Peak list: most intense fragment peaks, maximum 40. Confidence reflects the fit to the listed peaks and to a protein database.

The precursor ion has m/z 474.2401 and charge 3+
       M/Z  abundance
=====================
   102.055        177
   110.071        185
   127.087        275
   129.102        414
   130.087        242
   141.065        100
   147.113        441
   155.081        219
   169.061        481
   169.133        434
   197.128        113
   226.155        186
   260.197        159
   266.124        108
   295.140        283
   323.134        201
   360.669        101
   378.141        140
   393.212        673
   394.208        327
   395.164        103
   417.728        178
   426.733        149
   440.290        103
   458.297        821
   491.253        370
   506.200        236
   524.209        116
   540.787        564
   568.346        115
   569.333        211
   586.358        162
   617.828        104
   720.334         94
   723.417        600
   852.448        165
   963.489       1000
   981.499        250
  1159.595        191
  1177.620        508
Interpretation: EGGPVEEHQPTLK, almost certain, 99%
Elemental formula: C61H97N17O22; Calculated mass: 1419.6994 Da; Mass error: -0.7 ppm; Intensity explained: 85%; Cleavages seen: 10 of 12; From protein: TOG domain-containing protein (SMACR_00424, A0A8S8ZUL2); Residues: 188-200; Organism: Sordaria macrospora; Order not shown by the fragments: E1-G2, P10-T11
Marked peaks: {"a_1": 102.055, "H immonium": 110.071, "int. GP-CO": 127.087, "y_1-H2O": 129.102, "y_1-NH3": 130.087, "y_1": 147.113, "int. GP": 155.081, "b_2-H2O": 169.061, "int. PV-CO": 169.133, "int. PV": 197.128, "y_2": 260.197, "int. HQ": 266.124, "b_4-H2O": 323.134, "y_10+++": 393.212, "int. EHQ": 395.164, "y_7-H2O++": 417.728, "y_7++": 426.733, "y_4-H2O": 440.290, "y_4": 458.297, "y_8++": 491.253, "int. EEHQ": 524.209, "y_9++": 540.787, "y_5-H2O": 568.346, "y_5-NH3": 569.333, "y_5": 586.358, "y_11++": 617.828, "int. PVEEHQ": 720.334, "y_6": 723.417, "y_8-H2O": 963.489, "y_8": 981.499, "y_10": 1177.620}

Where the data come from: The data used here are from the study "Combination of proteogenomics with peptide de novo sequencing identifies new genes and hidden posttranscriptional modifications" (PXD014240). The sample was sourced from Sordaria macrospora. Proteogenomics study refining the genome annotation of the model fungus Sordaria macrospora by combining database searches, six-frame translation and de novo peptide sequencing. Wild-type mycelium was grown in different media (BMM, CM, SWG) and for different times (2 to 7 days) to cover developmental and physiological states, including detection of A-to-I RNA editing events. Cleavage enzyme: trypsin.